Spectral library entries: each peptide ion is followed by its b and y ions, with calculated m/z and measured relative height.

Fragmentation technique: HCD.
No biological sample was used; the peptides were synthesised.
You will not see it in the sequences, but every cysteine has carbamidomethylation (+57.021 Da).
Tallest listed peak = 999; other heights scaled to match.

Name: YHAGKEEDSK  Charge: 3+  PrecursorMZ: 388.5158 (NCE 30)
147.113: 480 y1
234.145: 999 y2
301.130: 839 b2
349.172: 170 y3
368.180: 60 y6 2+
372.167: 140 b3
396.690: 140 y7 2+
432.209: 290 y8 2+
465.701: 60 b8 2+
478.214: 180 y4
500.738: 330 y9 2+
607.257: 270 y5
792.373: 150 y7
863.411: 60 y8

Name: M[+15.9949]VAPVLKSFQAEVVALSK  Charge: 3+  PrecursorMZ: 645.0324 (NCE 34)
147.113: 210 y1
234.145: 370 y2
247.111: 999 b2
318.148: 739 b3
347.229: 160 y3
418.266: 240 y4
517.334: 170 y5
616.403: 120 y6
627.353: 100 b6
653.872: 110 y12 2+
710.414: 190 y13 2+
745.445: 80 y7
759.948: 60 y14 2+
808.475: 509 y15 2+
816.483: 180 y8
842.480: 40 b8
843.993: 160 y16 2+
850.476: 50 b16 2+
944.541: 90 y9
1091.609: 120 y10
1178.642: 370 y11
1306.737: 100 y12
1419.821: 50 y13

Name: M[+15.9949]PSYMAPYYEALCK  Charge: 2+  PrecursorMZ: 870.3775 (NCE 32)
147.113: 40 y1
245.095: 390 b2
307.143: 400 y2
332.127: 100 b3
420.228: 140 y3
491.265: 250 y4
495.191: 40 b4
522.247: 130 y8 2+
620.307: 100 y5
626.231: 100 b5
697.268: 170 b6
783.371: 140 y6
796.860: 40 y13 2+
946.434: 50 y7
957.384: 50 b8
1043.487: 999 y8
1114.524: 430 y9
1245.564: 250 y10
1408.628: 100 y11
1495.660: 40 y12

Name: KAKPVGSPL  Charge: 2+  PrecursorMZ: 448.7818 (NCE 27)
200.139: 30 b2
229.155: 999 y2
316.187: 40 y3
328.234: 70 b3
334.708: 20 b7 2+
383.235: 130 b8 2+
472.277: 20 y5
524.355: 50 b5
569.329: 90 y6
581.377: 60 b6
668.409: 549 b7
697.424: 60 y7
768.461: 130 y8

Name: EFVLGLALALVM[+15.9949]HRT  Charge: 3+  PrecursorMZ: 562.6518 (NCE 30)
120.066: 10 y1
276.167: 60 y2
277.118: 330 b2
376.187: 100 b3
386.710: 40 y6 2+
413.226: 110 y3
422.229: 90 y7 2+
478.771: 160 y8 2+
489.271: 20 b4
514.289: 300 y9 2+
560.261: 170 y4
570.832: 140 y10 2+
599.342: 999 y11 2+
655.884: 679 y12 2+
659.329: 230 y5
705.419: 200 y13 2+
772.413: 230 y6
778.953: 20 y14 2+
843.451: 320 y7
956.535: 120 y8
1027.572: 70 y9
1197.677: 20 y11

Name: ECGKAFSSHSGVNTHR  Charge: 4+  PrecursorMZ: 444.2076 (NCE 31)
156.593: 240 y2 2+
175.119: 999 y1
207.116: 350 y3 2+
264.138: 150 y4 2+
290.081: 140 b2
303.155: 190 y8 3+
312.178: 789 y2
332.165: 110 y9 3+
342.183: 160 y6 2+
385.699: 440 y7 2+
410.199: 160 y11 3+
413.226: 639 y3
454.228: 440 y8 2+
476.576: 120 y13 3+
495.583: 170 y14 3+
497.744: 210 y9 2+
527.268: 909 y4
541.260: 559 y10 2+
546.234: 140 b5
548.927: 170 y15 3+
614.794: 410 y11 2+
626.337: 110 y5
650.313: 589 y12 2+
683.358: 629 y6
770.390: 759 y7

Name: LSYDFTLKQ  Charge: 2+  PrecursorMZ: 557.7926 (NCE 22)
147.076: 999 y1
201.123: 240 b2
275.171: 150 y2
388.255: 40 y3
457.735: 310 y7 2+
479.214: 40 b4
489.303: 100 y4
501.251: 30 y8 2+
636.372: 120 y5
727.330: 40 b6
751.398: 360 y6
840.414: 70 b7
914.462: 569 y7
968.509: 370 b8
1001.494: 380 y8

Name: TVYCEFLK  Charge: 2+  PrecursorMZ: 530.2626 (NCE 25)
147.113: 40 y1
201.123: 300 b2
260.197: 20 y2
364.187: 10 b3
407.265: 20 y3
430.205: 180 y6 2+
479.739: 30 y7 2+
536.308: 30 y4
696.339: 110 y5
859.402: 999 y6
958.470: 20 y7

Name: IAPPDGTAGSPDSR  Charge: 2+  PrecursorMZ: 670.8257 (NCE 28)
262.151: 100 y2
530.239: 40 y11 2+
578.765: 999 y12 2+
614.284: 20 y13 2+
618.284: 10 y6
847.390: 20 y9
962.417: 10 y10
1059.470: 60 y11
1156.523: 20 y12